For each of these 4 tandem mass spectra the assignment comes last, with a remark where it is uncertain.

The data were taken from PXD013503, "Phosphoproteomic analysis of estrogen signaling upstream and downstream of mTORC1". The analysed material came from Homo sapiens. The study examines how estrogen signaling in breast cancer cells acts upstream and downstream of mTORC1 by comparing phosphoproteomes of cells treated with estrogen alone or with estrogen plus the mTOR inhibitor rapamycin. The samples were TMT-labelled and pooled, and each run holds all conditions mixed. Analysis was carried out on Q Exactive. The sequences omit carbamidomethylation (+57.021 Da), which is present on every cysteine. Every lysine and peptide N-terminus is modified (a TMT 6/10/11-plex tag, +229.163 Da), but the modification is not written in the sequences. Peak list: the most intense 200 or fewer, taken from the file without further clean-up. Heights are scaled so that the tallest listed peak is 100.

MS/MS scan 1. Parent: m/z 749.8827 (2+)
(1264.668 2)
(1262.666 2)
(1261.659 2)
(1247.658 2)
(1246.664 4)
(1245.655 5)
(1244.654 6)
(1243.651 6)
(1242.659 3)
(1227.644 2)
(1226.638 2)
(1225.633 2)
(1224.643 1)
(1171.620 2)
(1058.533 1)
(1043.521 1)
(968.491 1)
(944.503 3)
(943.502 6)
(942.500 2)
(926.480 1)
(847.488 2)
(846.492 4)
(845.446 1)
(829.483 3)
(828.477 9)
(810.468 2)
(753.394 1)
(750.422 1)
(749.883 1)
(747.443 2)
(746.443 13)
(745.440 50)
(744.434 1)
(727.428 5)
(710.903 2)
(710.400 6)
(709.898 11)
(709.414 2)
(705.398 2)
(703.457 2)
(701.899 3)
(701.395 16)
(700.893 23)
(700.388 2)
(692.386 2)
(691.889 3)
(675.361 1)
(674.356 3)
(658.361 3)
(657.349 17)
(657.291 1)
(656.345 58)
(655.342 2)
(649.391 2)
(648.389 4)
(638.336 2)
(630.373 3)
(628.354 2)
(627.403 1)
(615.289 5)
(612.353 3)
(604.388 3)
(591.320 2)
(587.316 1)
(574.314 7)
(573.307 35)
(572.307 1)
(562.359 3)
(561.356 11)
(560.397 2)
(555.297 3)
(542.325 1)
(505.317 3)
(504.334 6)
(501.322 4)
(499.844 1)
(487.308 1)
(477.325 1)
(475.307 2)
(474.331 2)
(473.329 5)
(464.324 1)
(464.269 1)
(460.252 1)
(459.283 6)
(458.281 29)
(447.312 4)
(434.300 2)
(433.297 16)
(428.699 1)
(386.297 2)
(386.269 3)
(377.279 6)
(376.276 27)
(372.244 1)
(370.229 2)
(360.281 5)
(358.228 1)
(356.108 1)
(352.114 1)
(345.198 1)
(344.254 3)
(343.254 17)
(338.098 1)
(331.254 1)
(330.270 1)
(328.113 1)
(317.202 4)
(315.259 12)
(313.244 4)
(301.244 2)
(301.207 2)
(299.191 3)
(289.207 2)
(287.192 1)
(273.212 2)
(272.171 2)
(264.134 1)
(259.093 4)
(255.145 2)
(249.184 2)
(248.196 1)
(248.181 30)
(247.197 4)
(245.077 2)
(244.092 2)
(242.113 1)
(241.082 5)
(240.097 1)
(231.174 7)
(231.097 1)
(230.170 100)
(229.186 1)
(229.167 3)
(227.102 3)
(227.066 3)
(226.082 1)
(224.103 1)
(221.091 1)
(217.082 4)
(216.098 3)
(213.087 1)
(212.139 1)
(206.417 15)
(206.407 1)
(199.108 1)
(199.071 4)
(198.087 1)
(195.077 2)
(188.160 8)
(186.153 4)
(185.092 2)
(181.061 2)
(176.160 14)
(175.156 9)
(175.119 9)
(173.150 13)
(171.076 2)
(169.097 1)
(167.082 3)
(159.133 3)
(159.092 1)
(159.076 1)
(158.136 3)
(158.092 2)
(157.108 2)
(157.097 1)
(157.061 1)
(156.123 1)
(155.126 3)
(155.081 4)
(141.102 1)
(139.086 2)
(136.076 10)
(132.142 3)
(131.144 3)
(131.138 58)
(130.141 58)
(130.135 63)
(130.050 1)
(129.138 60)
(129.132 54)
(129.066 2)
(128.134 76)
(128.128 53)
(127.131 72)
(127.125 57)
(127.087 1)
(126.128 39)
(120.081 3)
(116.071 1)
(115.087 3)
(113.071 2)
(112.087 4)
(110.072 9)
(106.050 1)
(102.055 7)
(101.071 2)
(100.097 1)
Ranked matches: {"LDDT(ph)PSGAGK": "99%"}
Molecular formula: C55[13C]8H106N13[15N]2O24P
Protein match: Chromobox protein homolog 8 (CBX8, Q9HC52)
Measured neutral mass: 1497.751 Da
Identified fragments: internal GA-28 at 101.07, reporter at 126.13, reporter at 127.13, reporter at 127.13, reporter at 128.13, reporter at 128.13, internal GA at 129.07, reporter at 129.13, reporter at 129.14, reporter at 130.14, reporter at 130.14, reporter at 131.14, reporter at 131.14, reporter+i at 132.14, internal PS-28 at 157.10, internal PS-18 at 167.08, internal PS at 185.09, internal SGA-18 at 198.09, internal SGA at 216.10, internal PSG-18 at 224.10, intact tag at 230.17, intact tag+i at 231.17, internal PSG at 242.11, a1 at 315.26, b1 at 343.25, b1+i at 344.25, y1 at 376.28, y1+i at 377.28, y2 at 433.30, y2+i at 434.30, b2 at 458.28, b2+i at 459.28, y3-17 at 487.31, y3 at 504.33, b3-18 at 555.30, y4 at 561.36, y4+i at 562.36, b3 at 573.31, b3+i at 574.31, y5-18 at 630.37, y5 at 648.39, y5+i at 649.39, b4-98 at 656.35, b4-98+i at 657.35, b4-98+2i at 658.36, precursor-98^2 at 700.89, precursor-98^2+i at 701.40, precursor-98^2+2i at 701.90, y6-18 at 727.43, y6 at 745.44, y6+i at 746.44, y6+2i at 747.44, precursor^2 at 749.88, b5-98 at 753.39, y7-98 at 828.48, y7-98+i at 829.48, y8-98 at 943.50, y8-98+i at 944.50, b8-98 at 968.49, y9-98 at 1058.53

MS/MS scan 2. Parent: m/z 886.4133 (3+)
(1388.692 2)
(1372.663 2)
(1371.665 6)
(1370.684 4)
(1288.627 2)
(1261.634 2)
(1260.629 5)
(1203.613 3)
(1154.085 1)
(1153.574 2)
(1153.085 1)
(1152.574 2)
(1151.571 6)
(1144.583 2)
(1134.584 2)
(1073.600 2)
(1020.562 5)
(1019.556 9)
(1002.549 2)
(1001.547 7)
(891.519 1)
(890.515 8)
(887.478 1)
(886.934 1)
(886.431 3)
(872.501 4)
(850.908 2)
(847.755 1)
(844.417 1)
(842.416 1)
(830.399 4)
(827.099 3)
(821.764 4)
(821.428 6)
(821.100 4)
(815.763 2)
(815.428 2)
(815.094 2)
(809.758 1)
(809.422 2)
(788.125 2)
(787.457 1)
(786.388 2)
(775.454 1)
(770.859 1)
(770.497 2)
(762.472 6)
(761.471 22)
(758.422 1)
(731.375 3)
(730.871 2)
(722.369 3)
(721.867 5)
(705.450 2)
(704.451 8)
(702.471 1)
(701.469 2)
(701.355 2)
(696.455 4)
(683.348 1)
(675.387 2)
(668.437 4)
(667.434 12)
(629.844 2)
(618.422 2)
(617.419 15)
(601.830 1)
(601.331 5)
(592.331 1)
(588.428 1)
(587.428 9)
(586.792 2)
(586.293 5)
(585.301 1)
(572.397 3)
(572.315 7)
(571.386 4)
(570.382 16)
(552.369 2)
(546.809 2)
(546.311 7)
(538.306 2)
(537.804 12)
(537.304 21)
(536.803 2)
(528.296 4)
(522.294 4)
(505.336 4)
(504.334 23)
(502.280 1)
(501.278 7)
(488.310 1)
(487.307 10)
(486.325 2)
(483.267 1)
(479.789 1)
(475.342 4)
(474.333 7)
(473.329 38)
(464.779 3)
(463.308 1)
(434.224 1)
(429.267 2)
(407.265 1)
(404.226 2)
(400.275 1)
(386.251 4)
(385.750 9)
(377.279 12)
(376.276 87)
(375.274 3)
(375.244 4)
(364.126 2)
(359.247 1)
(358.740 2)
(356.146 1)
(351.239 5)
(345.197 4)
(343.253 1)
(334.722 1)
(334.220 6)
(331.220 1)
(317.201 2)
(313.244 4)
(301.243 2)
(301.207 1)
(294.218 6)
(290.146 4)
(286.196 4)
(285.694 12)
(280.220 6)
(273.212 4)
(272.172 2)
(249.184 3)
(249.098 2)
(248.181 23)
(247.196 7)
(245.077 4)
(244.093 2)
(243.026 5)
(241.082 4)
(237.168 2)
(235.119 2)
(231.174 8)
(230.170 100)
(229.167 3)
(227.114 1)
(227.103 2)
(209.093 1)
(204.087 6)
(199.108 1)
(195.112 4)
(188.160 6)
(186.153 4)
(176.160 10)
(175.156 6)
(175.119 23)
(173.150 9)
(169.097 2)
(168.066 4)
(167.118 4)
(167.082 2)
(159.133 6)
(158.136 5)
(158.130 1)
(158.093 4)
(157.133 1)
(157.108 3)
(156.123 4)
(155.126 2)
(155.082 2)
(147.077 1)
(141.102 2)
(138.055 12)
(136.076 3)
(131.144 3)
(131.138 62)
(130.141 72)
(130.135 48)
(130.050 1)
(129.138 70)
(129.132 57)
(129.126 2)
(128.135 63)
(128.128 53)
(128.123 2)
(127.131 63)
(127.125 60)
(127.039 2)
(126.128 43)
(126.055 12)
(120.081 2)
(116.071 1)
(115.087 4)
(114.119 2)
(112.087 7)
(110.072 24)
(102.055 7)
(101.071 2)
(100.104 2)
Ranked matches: {"KNS(ph)STDQGS(ph)DEEGSLQK": "90%", "KNSS(ph)TDQGS(ph)DEEGSLQK": "5%"}
Molecular formula: C94[13C]12H178N25[15N]3O46P2
Protein match: General transcription factor 3C polypeptide 1 (GTF3C1, Q12789)
Measured neutral mass: 2656.218 Da
Identified fragments for the leading candidate: Imm-Q at 101.07, Imm-E at 102.06, reporter at 126.13, reporter at 127.13, reporter at 127.13, reporter at 128.12, reporter at 128.13, reporter at 128.14, reporter at 129.13, reporter at 129.13, reporter at 129.14, reporter at 130.14, reporter at 130.14, reporter at 131.14, reporter at 131.14, intact tag at 230.17, intact tag+i at 231.17, b1^2 at 294.22, b2^2 at 351.24, y1-17 at 359.25, y1 at 376.28, y1+i at 377.28, b3-98^2 at 385.75, b3-98^2+i at 386.25, b4-98^2 at 429.27, b5-98^2 at 479.79, y2-18 at 486.33, y2-17 at 487.31, y2-17+i at 488.31, y7-18^2 at 501.28, y2 at 504.33, y2+i at 505.34, b6-98^2 at 537.30, b6-98^2+i at 537.80, b6-98^2+2i at 538.31, b6^2 at 586.29, b6^2+i at 586.79, b1 at 587.43, b1+i at 588.43, b7-98^2 at 601.33, b7-98^2+i at 601.83, y3 at 617.42, y3+i at 618.42, b8-98^2 at 629.84, b2 at 701.47, b2+i at 702.47, y4 at 704.45, y4+i at 705.45, y5 at 761.47, y5+i at 762.47, b3-98 at 770.50, b10-98^2 at 770.86, y6-18 at 872.50, y6 at 890.52, y6+i at 891.52, y7-18 at 1001.55, y7-18+i at 1002.55, y7 at 1019.56, y7+i at 1020.56, b6-98 at 1073.60, y8 at 1134.58, y9-98 at 1203.61, y10-98 at 1260.63, y10-98+i at 1261.63, y11-98 at 1388.69

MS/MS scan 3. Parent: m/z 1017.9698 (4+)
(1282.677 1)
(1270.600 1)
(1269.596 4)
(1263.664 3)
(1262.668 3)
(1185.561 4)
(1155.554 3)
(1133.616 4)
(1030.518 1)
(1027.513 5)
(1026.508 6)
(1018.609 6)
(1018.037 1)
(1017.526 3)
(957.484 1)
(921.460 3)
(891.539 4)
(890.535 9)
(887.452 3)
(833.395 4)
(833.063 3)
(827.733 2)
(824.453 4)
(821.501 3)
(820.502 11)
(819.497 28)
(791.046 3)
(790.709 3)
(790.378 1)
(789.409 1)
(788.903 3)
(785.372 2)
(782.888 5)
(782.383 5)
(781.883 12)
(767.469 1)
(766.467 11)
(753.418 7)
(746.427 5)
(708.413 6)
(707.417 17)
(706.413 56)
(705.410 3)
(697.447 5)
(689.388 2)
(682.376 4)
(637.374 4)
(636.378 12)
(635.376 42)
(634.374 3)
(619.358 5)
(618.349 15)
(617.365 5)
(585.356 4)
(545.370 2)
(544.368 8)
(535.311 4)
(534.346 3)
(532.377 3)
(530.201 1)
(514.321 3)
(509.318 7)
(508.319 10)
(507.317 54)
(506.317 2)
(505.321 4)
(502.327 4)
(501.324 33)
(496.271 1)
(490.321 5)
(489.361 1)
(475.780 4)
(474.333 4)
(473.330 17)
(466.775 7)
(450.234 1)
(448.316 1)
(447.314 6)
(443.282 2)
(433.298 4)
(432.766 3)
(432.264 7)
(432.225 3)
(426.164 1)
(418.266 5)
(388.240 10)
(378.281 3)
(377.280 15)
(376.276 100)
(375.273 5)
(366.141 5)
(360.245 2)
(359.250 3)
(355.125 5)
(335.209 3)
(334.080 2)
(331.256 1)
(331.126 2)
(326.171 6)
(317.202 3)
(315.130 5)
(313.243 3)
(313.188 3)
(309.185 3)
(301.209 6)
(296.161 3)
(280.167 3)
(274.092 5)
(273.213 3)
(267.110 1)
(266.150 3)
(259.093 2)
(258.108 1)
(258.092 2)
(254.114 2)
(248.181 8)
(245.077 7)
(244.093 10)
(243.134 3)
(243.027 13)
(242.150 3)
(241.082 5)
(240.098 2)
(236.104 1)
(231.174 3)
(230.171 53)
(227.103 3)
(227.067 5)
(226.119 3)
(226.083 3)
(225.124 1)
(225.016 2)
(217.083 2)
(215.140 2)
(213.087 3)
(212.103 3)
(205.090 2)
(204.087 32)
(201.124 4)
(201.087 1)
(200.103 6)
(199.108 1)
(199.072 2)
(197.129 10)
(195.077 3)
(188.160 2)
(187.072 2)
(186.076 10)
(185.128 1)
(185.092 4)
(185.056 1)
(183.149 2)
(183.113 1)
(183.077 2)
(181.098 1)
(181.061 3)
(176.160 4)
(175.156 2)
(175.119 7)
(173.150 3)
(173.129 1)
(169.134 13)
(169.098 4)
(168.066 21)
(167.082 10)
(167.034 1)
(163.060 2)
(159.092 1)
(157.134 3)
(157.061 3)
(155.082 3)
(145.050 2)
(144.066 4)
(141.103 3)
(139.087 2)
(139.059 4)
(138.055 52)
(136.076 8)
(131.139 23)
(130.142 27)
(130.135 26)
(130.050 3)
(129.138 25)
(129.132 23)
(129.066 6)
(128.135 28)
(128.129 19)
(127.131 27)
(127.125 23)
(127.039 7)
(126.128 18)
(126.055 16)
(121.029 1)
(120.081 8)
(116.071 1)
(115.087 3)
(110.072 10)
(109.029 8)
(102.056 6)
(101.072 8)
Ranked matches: unidentified
Measured neutral mass: 4067.850 Da

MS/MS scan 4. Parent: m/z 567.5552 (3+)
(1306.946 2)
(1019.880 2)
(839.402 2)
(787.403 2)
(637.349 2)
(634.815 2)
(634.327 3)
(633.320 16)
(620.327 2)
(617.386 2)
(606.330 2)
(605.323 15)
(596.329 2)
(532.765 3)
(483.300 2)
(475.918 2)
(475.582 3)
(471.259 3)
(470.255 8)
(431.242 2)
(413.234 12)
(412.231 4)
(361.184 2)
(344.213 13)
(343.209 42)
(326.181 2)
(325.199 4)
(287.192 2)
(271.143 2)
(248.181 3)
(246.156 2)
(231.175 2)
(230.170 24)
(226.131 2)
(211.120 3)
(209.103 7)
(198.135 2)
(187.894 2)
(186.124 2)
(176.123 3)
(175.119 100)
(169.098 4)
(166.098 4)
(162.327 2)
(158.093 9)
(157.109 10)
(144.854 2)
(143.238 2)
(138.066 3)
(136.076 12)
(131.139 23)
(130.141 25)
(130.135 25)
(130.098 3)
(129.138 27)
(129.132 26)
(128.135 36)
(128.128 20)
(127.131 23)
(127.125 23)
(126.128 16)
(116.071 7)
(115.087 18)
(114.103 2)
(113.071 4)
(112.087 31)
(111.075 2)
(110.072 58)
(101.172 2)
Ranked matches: {"GGS(ph)GYHS(ph)RS(ph)PAR": "95%"}
Molecular formula: C58[13C]4H101N21[15N]O28P3
Protein match: Serine/arginine repetitive matrix protein 2 (SRRM2, Q9UQ35)
Measured neutral mass: 1699.644 Da
Identified fragments: Imm-H at 110.07, Imm-H+i at 111.08, Imm-R-17 at 112.09, reporter at 126.13, reporter at 127.13, reporter at 127.13, reporter at 128.13, reporter at 128.14, reporter at 129.13, reporter at 129.14, reporter at 130.14, reporter at 130.14, reporter at 131.14, Imm-Y at 136.08, y1-18 at 157.11, y1-17 at 158.09, internal PA at 169.10, y1 at 175.12, y1+i at 176.12, intact tag at 230.17, intact tag+i at 231.18, y2 at 246.16, b1 at 287.19, y3-18 at 325.20, y3-17 at 326.18, y3 at 343.21, y3+i at 344.21, y4-98 at 412.23, b3-98 at 413.23, b4-98 at 470.26, b4-98+i at 471.26, b5-98 at 633.32, b5-98+i at 634.33